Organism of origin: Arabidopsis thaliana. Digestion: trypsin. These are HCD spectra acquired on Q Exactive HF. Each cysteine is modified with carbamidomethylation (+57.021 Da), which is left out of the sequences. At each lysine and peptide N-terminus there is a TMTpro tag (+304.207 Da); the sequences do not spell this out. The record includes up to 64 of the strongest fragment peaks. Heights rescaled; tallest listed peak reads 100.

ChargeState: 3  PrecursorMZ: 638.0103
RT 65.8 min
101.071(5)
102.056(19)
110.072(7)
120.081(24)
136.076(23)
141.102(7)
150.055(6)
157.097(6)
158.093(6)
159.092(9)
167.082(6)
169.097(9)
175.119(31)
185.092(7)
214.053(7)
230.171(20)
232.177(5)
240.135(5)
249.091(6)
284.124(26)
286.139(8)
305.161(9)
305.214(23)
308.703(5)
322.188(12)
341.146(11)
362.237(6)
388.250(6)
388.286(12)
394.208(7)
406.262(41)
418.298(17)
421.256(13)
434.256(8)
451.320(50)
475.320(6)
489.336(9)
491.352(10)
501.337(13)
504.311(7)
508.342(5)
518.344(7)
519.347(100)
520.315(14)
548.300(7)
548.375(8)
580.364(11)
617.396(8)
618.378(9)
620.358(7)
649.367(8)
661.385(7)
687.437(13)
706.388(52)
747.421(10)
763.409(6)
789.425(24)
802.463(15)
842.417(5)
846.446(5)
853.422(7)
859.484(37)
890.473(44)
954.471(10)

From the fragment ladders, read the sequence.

The precursor, m/z 638.0103 with charge state 3+, has neutral mass 1911.009 Da.

y ladder (C-terminus first), start = water + proton (19.018):
y1 175.119: +156.101 = R
y2 322.188: +147.069 = F
y3 421.256: +99.068 = V
y5 649.367: +228.111 = a mass that would fit D + L/I, or E + V, or M + P
y6 706.388: +57.021 = G
y7 853.422: +147.034 = M(+15.99)
y8 954.471: +101.049 = T
End of the y ladder to MH+: 957.55 = a stretch that the mass alone does not identify

b-ion series, N-terminus onward, starting at 1.007 (a proton):
b1 406.262: +405.255 = T with the terminal +304.21
b2 519.347: +113.085 = L/I
b4 687.437: +168.090 = a mass that would fit A + P
b5 802.463: +115.026 = D
b6 859.484: +57.021 = G

Joining the ladders at b 859.484 and y 954.471: 99.07 = V

That gives TL<168.090>DGVTM(ox)G<228.111>VFR; these steps do not settle the rest. I and L are not distinguished.

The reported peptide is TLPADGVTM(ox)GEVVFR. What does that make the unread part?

168.090: PA, 168.090 by calculation
228.111: EV, 228.111 by calculation
Whole peptide: calculated 1911.010 Da, measured 1911.009.

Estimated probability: 0.99
What each peak is: 519.347: b2 | 706.388: y6 | 890.473: y8-64 | 406.262: b1 | 859.484: b6 | 175.119: y1 | 284.124: internal PAD | 120.081: Imm-F | 789.425: y7-64 | 305.214: intact tag | 102.056: Imm-E | 802.463: b5 | 687.437: b4 | 501.337: b2-18 | 421.256: y3 | 322.188: y2 | 341.146: internal PADG | 491.352: a2 | 954.471: y8 | 169.097: internal PA | 305.161: y2-17 | 649.367: y5 | 286.139: internal GEV | 141.102: internal PA-28 | 853.422: y7 | 249.091: internal TM(ox) | 158.093: y1-17 | 157.097: internal GV